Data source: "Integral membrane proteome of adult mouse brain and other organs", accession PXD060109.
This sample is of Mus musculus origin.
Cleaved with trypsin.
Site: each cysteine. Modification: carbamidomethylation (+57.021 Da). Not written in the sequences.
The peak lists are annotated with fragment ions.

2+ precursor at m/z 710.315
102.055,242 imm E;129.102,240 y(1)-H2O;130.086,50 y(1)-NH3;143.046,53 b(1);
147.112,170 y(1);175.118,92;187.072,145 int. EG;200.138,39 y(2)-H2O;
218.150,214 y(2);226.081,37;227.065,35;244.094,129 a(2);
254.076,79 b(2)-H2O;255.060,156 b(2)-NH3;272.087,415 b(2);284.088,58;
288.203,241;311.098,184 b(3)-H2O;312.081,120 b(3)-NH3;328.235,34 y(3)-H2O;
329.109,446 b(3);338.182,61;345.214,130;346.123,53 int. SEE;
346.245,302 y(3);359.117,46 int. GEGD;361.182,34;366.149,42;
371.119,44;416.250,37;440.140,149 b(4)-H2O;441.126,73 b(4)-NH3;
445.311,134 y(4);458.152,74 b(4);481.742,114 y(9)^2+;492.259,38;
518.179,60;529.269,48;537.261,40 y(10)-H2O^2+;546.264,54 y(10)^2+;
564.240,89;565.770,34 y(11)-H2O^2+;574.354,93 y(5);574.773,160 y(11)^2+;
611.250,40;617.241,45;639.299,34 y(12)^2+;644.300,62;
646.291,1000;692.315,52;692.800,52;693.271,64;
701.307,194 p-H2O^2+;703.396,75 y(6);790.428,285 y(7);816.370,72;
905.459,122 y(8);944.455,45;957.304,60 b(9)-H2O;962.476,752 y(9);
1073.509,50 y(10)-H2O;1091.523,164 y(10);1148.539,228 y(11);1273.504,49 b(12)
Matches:
1. (+27.99)-NEGEGDSEEVKAK	low, 50%
2. anything else	low, 50%